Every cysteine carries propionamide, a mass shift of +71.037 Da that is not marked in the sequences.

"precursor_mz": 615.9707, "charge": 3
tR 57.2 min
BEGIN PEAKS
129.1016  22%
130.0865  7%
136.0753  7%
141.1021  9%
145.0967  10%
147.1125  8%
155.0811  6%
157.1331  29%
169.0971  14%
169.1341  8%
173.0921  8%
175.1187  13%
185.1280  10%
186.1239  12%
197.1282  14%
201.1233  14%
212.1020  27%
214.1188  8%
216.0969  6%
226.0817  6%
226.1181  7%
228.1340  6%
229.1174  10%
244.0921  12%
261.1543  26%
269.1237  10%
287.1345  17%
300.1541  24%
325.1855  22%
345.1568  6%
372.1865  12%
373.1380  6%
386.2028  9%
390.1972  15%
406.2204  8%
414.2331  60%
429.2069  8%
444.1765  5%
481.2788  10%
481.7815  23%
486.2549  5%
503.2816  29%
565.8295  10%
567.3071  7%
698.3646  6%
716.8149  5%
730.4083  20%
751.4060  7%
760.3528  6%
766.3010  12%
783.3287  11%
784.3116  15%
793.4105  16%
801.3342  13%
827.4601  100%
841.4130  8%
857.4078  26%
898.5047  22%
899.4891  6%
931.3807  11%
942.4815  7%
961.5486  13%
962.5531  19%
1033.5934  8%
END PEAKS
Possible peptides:
- ATNVGDEGGFAPNILENK, 99%
Molecular formula: C79H124N22O29 | Precursor error: -0.1 ppm | Cleavages seen: 11 of 17 | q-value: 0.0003 | Species: Bos taurus | Observed mass: 1844.890 Da | Specificity: one end was not made by the enzyme | Residues the ladder does not order: A1-T2, G5-G9, N13-I14
Peaks accounted for: y1-H2O 129.1016, y1-NH3 130.0865, int. AP-CO 141.1021, a2 145.0967, y1 147.1125, b2-H2O 155.0811, int. AP 169.0971, b2 173.0921, int. NV-CO 186.1239, int. PN 212.1020, int. NV 214.1188, int. TN 216.0969, int. EN-H2O 226.0817, int. NI 228.1340, int. EN 244.0921, y2 261.1543, b3-H2O 269.1237, b3 287.1345, int. PNI 325.1855, y3-H2O 372.1865, b4 386.2028, y3 390.1972, y7²⁺ 414.2331, y4-NH3 486.2549, y4 503.2816, y6 730.4083, b9-H2O 783.3287, b9-NH3 784.3116, b9 801.3342, y7 827.4601, y8 898.5047, b10-NH3 931.3807

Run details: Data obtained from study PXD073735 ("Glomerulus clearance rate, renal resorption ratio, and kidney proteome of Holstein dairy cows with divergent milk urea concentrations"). Origin (species): Bos taurus. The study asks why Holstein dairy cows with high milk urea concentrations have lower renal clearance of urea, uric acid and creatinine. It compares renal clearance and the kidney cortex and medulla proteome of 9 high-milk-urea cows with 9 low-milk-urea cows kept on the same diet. Experimental condition: strain: German Holstein; material: kidney cortex and medulla; medium: total mixed ration, 15% crude protein. Peptides were generated by digestion with trypsin. MS instrument: Q Exactive HF.